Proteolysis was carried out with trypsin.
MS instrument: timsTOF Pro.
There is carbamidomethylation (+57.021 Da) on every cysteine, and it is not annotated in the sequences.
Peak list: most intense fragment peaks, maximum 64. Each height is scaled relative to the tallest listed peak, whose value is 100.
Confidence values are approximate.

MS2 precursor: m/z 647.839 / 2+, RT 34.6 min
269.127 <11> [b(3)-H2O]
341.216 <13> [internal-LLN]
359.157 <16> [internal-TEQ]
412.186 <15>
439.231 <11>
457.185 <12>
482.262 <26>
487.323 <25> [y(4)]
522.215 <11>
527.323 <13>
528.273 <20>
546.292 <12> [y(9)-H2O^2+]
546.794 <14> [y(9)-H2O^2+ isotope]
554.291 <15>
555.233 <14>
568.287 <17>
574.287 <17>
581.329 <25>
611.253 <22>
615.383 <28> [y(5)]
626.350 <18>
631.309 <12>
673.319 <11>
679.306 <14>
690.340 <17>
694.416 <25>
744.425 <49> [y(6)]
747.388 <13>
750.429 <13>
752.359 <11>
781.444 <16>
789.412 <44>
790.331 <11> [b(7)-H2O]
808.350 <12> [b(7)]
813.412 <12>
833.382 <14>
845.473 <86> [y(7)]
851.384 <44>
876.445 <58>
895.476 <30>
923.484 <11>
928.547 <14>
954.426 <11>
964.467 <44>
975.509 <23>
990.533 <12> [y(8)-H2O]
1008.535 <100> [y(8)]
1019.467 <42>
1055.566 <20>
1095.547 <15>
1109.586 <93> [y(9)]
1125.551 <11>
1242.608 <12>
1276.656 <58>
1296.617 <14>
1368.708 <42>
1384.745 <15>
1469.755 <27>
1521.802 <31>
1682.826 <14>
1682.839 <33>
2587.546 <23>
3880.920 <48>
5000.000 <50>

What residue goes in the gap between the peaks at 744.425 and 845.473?
The gap equals 101.048 and corresponds to threonine (T), which has a residue mass of 101.048.

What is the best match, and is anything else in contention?
NATYTEQLLNK
Conf.: 99%
Probable co-eluting peptide: EAAENSLVAYTK/2 at m/z 648.33, with 482.26 y(4), 581.33 y(5), 694.42 y(6), 781.44 y(7)